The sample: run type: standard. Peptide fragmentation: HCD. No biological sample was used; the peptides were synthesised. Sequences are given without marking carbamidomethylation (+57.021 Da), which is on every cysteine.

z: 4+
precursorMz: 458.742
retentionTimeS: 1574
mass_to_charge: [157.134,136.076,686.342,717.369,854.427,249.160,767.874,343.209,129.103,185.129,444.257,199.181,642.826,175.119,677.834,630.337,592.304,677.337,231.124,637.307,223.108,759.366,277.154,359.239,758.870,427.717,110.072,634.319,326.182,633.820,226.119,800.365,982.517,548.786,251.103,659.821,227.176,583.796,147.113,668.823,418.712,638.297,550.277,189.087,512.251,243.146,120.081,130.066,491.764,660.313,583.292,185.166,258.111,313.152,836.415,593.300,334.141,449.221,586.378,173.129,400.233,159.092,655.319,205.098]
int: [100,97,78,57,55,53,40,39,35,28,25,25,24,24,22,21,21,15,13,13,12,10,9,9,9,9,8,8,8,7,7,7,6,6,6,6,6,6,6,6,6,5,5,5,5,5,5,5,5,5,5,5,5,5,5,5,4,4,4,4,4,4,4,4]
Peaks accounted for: 110.072: immonium H | 136.076: immonium Y | 157.134: a2 | 159.092: immonium W | 175.119: y1 | 185.129: b2 | 189.087: internal ST | 199.181: internal LI-CO | 223.108: internal YS-CO | 227.176: internal LI | 243.146: internal NK | 249.160: internal IY-CO | 251.103: internal YS | 277.154: internal IY | 326.182: y3-NH3 | 343.209: y3 | 418.712: y7-H2O++ | 427.717: y7++ | 444.257: y4 | 491.764: y8++ | 512.251: y13+++ | 548.786: y9++ | 583.292: y10-H2O++ | 583.796: y10-H2O++ isotope | 592.304: y10++ | 593.300: b11-NH3++ | 630.337: y5 | 633.820: y11-H2O++ | 634.319: y11-NH3++ | 642.826: y11++ | 677.337: y12-H2O++ | 677.834: y12-NH3++ | 686.342: y12++ | 717.369: y6 | 758.870: y13-H2O++ | 759.366: y13-NH3++ | 767.874: y13++ | 836.415: y7-H2O | 854.427: y7 | 982.517: y8
Shortlist:
1. ALIYSTSNKHSWTPAR [99%]
Modified residues: none
Elemental formula: C82H126N24O24
Calculated monoisotopic mass: 1830.9377 Da
Intensity explained: 84%
Bond coverage: 13 of 15
Precursor neutral mass: 1830.939 Da
Residues whose order the peaks leave open: A1-L2, P14-A15